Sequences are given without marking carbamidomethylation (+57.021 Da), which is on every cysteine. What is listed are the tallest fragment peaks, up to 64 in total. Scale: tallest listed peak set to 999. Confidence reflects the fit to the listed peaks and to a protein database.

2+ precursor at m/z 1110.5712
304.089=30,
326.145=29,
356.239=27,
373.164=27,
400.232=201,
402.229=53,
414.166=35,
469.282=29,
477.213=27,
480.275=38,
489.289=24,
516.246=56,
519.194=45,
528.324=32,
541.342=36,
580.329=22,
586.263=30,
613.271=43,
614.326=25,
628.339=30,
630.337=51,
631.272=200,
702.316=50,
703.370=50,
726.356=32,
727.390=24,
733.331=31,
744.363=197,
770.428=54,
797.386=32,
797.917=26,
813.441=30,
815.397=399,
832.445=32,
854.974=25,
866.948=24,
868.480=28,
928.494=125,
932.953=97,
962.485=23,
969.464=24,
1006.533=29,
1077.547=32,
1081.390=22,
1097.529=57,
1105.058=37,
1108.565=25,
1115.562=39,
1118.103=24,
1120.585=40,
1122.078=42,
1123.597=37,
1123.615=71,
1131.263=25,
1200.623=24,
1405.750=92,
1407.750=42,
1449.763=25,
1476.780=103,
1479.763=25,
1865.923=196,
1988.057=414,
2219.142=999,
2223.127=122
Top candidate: N(+0.98)GDMVLLAPGQPGIIDEVPAGR 85%; else something unlisted 15%
Modifications: deamidation on N1
Elemental formula: C96H158N26O32S
Bonds covered: 7 of 21
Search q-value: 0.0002
Protein's organism: Caulobacter vibrioides
Observed mass: 2219.128 Da
Identified fragments: {"815.397": "b8+", "400.232": "y4+", "631.272": "b6+", "744.363": "b7+", "1476.780": "y15+", "1405.750": "y14+", "1123.615": "y11+", "1097.529": "b11+", "703.370": "y14++", "613.271": "b6-H2O+", "797.386": "b8-H2O+", "726.356": "b7-H2O+", "628.339": "y6+", "969.464": "b10+"}

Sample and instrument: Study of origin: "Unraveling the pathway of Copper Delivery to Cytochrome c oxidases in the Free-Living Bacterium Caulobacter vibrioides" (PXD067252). The sample derives from Caulobacter vibrioides NA1000. The sample: strain: NA1000; material: whole cells. Digested with trypsin. Tandem mass spectra were obtained on timsTOF Pro.